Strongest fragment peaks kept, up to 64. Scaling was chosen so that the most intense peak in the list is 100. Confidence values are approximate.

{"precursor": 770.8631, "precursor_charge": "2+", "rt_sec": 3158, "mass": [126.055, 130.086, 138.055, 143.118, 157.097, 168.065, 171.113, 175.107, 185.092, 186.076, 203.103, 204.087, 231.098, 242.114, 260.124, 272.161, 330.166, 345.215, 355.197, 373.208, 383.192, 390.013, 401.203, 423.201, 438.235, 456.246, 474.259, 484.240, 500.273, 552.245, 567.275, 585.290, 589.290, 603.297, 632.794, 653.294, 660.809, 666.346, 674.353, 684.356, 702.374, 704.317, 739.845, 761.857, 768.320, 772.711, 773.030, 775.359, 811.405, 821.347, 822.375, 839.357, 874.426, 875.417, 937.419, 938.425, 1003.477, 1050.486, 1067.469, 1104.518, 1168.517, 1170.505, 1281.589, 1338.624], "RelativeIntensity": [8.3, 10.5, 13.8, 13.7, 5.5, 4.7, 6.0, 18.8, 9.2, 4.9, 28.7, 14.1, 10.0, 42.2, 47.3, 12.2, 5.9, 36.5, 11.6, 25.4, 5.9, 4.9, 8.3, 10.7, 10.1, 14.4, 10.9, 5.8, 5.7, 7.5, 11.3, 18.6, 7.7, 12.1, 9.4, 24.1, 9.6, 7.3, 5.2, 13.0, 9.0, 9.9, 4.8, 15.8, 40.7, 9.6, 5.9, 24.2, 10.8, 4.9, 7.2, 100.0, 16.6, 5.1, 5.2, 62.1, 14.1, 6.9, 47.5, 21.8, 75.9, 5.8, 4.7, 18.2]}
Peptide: TSAITEVADTETM[Oxidation]R (high, 99%)
Chemical formula: C61H105N17O27S
Calculated mass: 1539.7087 Da
Mass error: +1.9 ppm
Share of listed intensity explained: 77%
Bond coverage: 9 of 13
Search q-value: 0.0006
Fragment annotation:
| m/z | ion |
|---|---|
| 839.357 | y7 |
| 1168.517 | y10 |
| 938.425 | y8 |
| 1067.469 | y9 |
| 260.124 | b3 |
| 242.114 | b3-H2O |
| 768.320 | y6 |
| 345.215 | a4 |
| 203.103 | internal TE-CO |
| 373.208 | b4 |
| 775.359 | y7-CH4SO |
| 653.294 | y5 |
| 1104.518 | y10-CH4SO |
| 585.290 | b6-H2O |
| 874.426 | y8-CH4SO |
| 761.857 | p-H2O++ |
| 456.246 | b5-H2O |
| 1003.477 | y9-CH4SO |
| 143.118 | internal VA-CO |
| 684.356 | b7-H2O |
| 272.161 | internal SAI |
| 603.297 | b6 |
| 355.197 | b4-H2O |
| 474.259 | b5 |
| 423.201 | y3 |
| 231.098 | internal TE |
| 704.317 | y6-CH4SO |
| 632.794 | y11-NH3++ |
| 702.374 | b7 |
| 401.203 | internal TEVA |
| 552.245 | y4 |
| 171.113 | internal VA |
| 330.166 | internal TEV |
| 821.347 | y7-H2O |
| 1281.589 | y11 |

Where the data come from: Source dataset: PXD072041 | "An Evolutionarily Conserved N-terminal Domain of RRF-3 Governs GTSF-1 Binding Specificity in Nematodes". The study covers Caenorhabditis briggsae and Pristionchus pacificus. Conditions of this sample: material: whole animals (gravid adults); genotype: wild type; treatment: IgG control (rabbit IgG); time: adult; extract: immunoprecipitation. The peptides come from proteins digested with trypsin. Fragmentation: HCD; instrument: Q Exactive Plus.